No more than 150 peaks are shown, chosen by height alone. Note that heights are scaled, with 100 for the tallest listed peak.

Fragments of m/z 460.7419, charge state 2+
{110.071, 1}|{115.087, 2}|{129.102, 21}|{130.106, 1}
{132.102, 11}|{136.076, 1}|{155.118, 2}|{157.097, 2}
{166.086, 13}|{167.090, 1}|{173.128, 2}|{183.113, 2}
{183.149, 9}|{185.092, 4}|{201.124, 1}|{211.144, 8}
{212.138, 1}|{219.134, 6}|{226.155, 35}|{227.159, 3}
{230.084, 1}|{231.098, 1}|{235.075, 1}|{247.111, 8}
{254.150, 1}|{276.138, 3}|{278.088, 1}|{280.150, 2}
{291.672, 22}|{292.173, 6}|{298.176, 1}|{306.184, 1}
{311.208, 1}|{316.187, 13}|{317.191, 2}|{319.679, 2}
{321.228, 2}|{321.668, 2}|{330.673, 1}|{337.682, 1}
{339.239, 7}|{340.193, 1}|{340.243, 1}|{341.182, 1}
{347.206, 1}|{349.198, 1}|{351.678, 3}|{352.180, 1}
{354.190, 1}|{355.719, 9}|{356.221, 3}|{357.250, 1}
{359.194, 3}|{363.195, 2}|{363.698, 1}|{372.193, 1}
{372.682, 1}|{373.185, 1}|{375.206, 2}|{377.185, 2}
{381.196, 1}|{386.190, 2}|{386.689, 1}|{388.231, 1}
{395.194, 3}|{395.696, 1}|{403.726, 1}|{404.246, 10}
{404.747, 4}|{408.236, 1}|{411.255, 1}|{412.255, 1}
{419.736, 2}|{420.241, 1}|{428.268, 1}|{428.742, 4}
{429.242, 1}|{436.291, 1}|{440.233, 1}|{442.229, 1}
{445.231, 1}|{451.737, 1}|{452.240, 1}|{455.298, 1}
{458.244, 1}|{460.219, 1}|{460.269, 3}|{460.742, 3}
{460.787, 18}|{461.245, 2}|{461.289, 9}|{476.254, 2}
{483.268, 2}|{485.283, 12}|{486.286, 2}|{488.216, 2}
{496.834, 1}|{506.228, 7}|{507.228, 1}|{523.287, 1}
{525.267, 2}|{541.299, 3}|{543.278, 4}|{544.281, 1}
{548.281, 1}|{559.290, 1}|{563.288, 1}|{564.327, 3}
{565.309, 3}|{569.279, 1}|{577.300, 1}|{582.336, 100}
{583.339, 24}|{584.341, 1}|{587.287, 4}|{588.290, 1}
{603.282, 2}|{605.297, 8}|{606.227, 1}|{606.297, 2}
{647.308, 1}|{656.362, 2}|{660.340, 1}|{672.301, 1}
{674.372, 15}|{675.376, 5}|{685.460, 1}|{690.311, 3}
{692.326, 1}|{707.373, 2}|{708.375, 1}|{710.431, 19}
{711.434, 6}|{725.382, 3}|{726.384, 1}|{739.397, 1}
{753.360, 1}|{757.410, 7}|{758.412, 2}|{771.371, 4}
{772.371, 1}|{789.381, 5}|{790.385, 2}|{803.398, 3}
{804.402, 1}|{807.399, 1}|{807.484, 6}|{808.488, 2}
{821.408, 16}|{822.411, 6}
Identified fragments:
mz,ion
821.408,y7
674.372,y6
316.187,y3
132.102,y1
605.297,b5
247.111,b2
757.410,y7-CH4SO
506.228,internal-M[+15.9949]KTE
822.411,y7 isotope
219.134,y2
789.381,b7
675.376,y6 isotope
771.371,b7-H2O
428.742,parent-CH4SO++
587.287,b5-H2O
359.194,internal-KTE
725.382,b7-CH4SO
351.678,b6++
541.299,b5-CH4SO
803.398,y7-H2O
395.194,b7++
460.742,parent++
656.362,y6-H2O
386.190,b7-H2O++
183.113,b2-CH4SO
758.412,y7-CH4SO isotope
461.245,parent++ isotope
790.385,b7 isotope
317.191,y3 isotope
476.254,b4
375.206,b3
377.185,internal-M[+15.9949]KT
606.297,b5 isotope
429.242,parent-CH4SO++ isotope
201.124,y2-H2O
726.384,b7-CH4SO isotope
298.176,y3-H2O
772.371,b7-H2O isotope
386.689,b7-H2O++ isotope
311.208,b3-CH4SO
804.402,y7-H2O isotope
445.231,y4
412.255,b4-CH4SO
395.696,b7++ isotope
577.300,a5
341.182,internal-KTE-H2O
507.228,internal-M[+15.9949]KTE isotope
451.737,parent-H2O++
352.180,b6++ isotope
452.240,parent-H2O++ isotope
588.290,b5-H2O isotope
458.244,b4-H2O
Call: VM[+15.9949]KTEPSI 99%
Modifications: oxidation on M2
Formula: C39H69N9O14S
Calculated mass: 919.4685 Da
Precursor error: +0.8 ppm
Intensity explained: 29%
Cleavages seen: 7 of 7
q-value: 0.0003
Source protein: DnaJ homolog subfamily C member 3 (DNAJC3, Q13217)
Order not shown by the fragments: none

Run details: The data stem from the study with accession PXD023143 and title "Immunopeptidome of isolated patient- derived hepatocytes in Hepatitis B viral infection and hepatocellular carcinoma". Sample: Homo sapiens. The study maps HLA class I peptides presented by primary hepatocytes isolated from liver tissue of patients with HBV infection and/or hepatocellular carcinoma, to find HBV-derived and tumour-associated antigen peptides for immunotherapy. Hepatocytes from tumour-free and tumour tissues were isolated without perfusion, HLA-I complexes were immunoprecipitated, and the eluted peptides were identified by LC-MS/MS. Experimental condition: extract: HLA-I bound peptides (immunoprecipitation). The workflow contained no protease digestion step. Fragment spectra were generated by HCD and measured on Orbitrap Fusion Lumos.